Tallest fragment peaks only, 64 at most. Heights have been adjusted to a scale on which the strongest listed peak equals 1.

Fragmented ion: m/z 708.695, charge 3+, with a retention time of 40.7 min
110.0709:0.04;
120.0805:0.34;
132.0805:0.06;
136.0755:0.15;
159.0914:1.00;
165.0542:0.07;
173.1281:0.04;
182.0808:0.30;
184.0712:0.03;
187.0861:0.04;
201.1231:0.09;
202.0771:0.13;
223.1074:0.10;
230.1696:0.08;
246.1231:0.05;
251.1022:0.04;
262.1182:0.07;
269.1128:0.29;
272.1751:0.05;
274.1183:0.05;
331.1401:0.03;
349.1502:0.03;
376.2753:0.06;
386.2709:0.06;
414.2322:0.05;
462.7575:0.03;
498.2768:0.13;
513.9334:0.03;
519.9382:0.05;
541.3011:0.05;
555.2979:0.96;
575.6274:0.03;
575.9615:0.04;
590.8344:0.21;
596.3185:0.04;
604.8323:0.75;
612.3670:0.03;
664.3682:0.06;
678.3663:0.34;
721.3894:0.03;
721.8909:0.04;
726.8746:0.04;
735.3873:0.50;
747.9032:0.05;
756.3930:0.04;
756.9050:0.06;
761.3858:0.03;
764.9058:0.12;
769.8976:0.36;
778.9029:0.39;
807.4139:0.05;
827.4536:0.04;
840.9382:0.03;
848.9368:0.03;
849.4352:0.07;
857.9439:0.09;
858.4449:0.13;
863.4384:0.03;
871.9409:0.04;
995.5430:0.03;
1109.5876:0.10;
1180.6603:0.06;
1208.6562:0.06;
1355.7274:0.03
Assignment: [+229.1629]-RPESAGPANVFNSWISY - 0.99
Monoisotopic mass: 2123.0639 Da | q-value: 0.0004 | Precursor neutral mass: 2123.063 Da | Order not fixed by the main ion series: P2-E3, S4-G6
Marked peaks:
110.0709:0.04 = ?;
120.0805:0.34 = imm(F);
132.0805:0.06 = ?;
136.0755:0.15 = imm(Y);
159.0914:1.00 = imm(W);
165.0542:0.07 = ?;
173.1281:0.04 = IS-CO internal;
182.0808:0.30 = y1;
184.0712:0.03 = ?;
187.0861:0.04 = ?;
201.1231:0.09 = IS internal;
202.0771:0.13 = ?;
223.1074:0.10 = ?;
230.1696:0.08 = cleaved tag;
246.1231:0.05 = SW-CO internal;
251.1022:0.04 = y2-H2O;
262.1182:0.07 = FN internal;
269.1128:0.29 = y2;
272.1751:0.05 = ?;
274.1183:0.05 = SW internal;
331.1401:0.03 = FNS-H2O internal;
349.1502:0.03 = FNS internal;
376.2753:0.06 = ?;
386.2709:0.06 = b1;
414.2322:0.05 = b6++;
462.7575:0.03 = b7++;
498.2768:0.13 = b8++;
513.9334:0.03 = ?;
519.9382:0.05 = ?;
541.3011:0.05 = ?;
555.2979:0.96 = b9++;
575.6274:0.03 = ?;
575.9615:0.04 = ?;
590.8344:0.21 = ?;
596.3185:0.04 = b10-NH3++;
604.8323:0.75 = b10++;
612.3670:0.03 = b3;
664.3682:0.06 = ?;
678.3663:0.34 = b11++;
721.3894:0.03 = ?;
721.8909:0.04 = ?;
726.8746:0.04 = b12-NH3++;
735.3873:0.50 = b12++;
747.9032:0.05 = ?;
756.3930:0.04 = ?;
756.9050:0.06 = ?;
761.3858:0.03 = ?;
764.9058:0.12 = ?;
769.8976:0.36 = b13-H2O++;
778.9029:0.39 = b13++;
807.4139:0.05 = ?;
827.4536:0.04 = b6;
840.9382:0.03 = ?;
848.9368:0.03 = ?;
849.4352:0.07 = ?;
857.9439:0.09 = ?;
858.4449:0.13 = ?;
863.4384:0.03 = ?;
871.9409:0.04 = b14++;
995.5430:0.03 = b8;
1109.5876:0.10 = b9;
1180.6603:0.06 = a10;
1208.6562:0.06 = b10;
1355.7274:0.03 = b11

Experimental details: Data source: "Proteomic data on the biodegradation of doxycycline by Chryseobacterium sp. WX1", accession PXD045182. Sample species: Chryseobacterium sp. P567. Proteolysis was carried out with trypsin. The measurements used Orbitrap Exploris 480 as the mass spectrometer and HCD for fragmentation.